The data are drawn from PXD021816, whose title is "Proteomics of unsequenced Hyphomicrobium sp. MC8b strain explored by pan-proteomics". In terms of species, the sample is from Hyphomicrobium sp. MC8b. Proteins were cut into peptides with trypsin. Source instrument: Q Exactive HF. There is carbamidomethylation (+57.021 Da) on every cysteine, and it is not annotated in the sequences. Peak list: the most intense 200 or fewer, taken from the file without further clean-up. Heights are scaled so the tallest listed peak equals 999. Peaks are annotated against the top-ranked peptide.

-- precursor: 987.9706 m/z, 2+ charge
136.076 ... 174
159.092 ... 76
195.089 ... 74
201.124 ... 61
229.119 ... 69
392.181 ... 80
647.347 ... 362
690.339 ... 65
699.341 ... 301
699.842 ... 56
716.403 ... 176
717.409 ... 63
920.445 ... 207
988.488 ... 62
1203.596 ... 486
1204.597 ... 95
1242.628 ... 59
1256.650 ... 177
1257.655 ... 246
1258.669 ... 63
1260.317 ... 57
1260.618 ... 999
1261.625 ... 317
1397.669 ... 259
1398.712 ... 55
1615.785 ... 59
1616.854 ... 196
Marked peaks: 136.08 [Y immonium], 159.09 [W immonium], 195.09 [int(HG)], 201.12 [a2], 229.12 [b2], 392.18 [b3], 647.35 [y7], 690.34 [y15-H2O^2], 699.34 [y15^2], 699.84 [y15^2 isotope], 920.45 [y10], 1203.60 [y13], 1204.60 [y13 isotope], 1260.62 [y14], 1261.63 [y14 isotope], 1397.67 [y15]
Best candidate: EVYWHGPSVGTDLGASGSR, 0.90
Modifications: none
Molecular formula: C86H127N25O29
Calculated mass: 1973.9232 Da
Bond coverage: 7 of 18
Protein match: DUF1134 domain-containing protein (HYPDE_34003, N0B638)
Position in protein: 296-314